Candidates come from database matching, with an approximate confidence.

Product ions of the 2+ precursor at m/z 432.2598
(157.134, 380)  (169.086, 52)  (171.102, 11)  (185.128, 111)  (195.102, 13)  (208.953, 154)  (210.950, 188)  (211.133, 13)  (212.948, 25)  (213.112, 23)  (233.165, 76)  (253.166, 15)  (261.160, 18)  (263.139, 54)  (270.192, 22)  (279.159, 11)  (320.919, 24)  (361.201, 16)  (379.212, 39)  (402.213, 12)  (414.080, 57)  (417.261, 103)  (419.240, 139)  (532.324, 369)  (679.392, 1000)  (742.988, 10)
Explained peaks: 263.14: y2 +PF; 419.24: y3 +R; 532.32: y4 +I; 679.39: y5 +F; 185.13: b2 +AL; 402.21: y3-NH3; 157.13: a2; 233.17: int(LF-CO); 261.16: int(LF); 270.19: int(IR); 417.26: int(FIR)
What it could be: {"ALFIRPF": 0.98}
Bonds covered: 4 of 6
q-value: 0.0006
Protein match: ATP-binding cassette sub-family F member 2 (Abcf2, Q99LE6)
Location: 247-253
Taxon: Mus musculus
Precursor neutral mass: 862.505 Da
Cleavage: one end was not made by the enzyme
Order taken from the database: A1-L2, P6-F7

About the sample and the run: Biological source: Mus musculus. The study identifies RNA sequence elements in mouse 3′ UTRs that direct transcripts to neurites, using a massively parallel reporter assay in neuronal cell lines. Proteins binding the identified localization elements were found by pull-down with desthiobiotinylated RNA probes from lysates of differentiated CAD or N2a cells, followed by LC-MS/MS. Experimental condition: material: RNA pull-down eluate from differentiated neuronal cell lysate; extract: desthiobiotinylated RNA affinity purification. Enzyme: trypsin. MS used: Q Exactive HF. The software merged each recognised isotope cluster into one peak at charge 1.